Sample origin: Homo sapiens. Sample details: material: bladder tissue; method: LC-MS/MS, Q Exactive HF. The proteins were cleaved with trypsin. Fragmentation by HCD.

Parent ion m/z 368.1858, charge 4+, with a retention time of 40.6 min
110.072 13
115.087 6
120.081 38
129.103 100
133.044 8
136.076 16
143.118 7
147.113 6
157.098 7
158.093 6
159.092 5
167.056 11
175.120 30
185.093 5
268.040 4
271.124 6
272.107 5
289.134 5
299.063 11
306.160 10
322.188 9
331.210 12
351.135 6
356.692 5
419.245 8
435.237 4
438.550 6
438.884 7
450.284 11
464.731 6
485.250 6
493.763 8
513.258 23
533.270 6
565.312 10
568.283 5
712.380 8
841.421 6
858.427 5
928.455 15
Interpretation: GVC[+57.0215]KPSEFDKFR
Certainty: near certain, 99%
Molecular formula: C65H100N18O19S
Mass error: +0.5 ppm
Bond coverage: 9 of 11
Protein: Protein Shroom2 (SHROOM2, Q13796)
Residues: 1478-1489
Order taken from the database: G1-V2, C3-K4
Assigned peaks:
ion	m/z
y1	175.120
y2	322.188
y3	450.284
y4	565.312
y5	712.380
y5++	356.692
y6	841.421
y7	928.455
y7++	464.731
y8++	513.258
y10+++	438.550
b2	157.098
y1-NH3	158.093
a2	129.103
a3	289.134
internal PS	185.093
imm(F)	120.081
imm(C(cam))	133.044
y10+++ M+1	438.884